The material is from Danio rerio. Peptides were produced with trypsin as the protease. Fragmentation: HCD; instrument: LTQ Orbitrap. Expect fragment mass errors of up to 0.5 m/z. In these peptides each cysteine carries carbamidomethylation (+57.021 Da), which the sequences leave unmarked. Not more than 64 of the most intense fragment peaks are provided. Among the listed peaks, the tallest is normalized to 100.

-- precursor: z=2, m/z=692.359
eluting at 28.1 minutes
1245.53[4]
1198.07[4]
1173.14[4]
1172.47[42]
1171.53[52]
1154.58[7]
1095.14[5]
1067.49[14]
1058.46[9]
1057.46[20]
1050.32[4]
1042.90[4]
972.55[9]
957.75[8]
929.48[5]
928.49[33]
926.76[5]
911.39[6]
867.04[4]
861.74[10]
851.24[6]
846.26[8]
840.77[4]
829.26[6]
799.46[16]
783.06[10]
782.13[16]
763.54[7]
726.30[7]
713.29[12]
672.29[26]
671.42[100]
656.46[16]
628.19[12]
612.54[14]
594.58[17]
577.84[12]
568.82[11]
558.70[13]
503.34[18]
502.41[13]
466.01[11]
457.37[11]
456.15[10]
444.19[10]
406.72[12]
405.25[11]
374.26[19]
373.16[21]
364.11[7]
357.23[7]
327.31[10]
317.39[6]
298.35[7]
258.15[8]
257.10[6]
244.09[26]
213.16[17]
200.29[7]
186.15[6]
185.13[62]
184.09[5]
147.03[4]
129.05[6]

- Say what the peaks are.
  147.03: y1 +K, 374.26: y3 +VQ, 503.34: y4 +E, 671.42: y6 +PA, 799.46: y7 +Q, 928.49: y8 +E, 1057.46: y9 +E, 1171.53: y10 +N, 213.16: b2 +VI, 456.15: b4 +NE, 713.29: b6 +EQ, 129.05: y1-H2O, 257.10: y2-H2O, 258.15: y2-NH3, 357.23: y3-NH3, 911.39: y8-NH3, 1154.58: y10-NH3, 185.13: a2, 327.31: b3 or y6-H2O++, 672.29: y6 isotope, 929.48: y8 isotope, 1058.46: y9 isotope, 1172.47: y10 isotope

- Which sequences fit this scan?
  - VINEEQPAEVQK 99%

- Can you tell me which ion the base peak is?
  Peak at m/z 671.42, assigned y6: the last 6 residues (PAEVQK), charge 1+.

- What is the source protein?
  GDT1 family protein (tmem165, Q8JJ62), residues 39 to 50.

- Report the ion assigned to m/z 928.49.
  m/z 928.49 corresponds to y8, i.e. the last 8 residues (EQPAEVQK), charge 1+.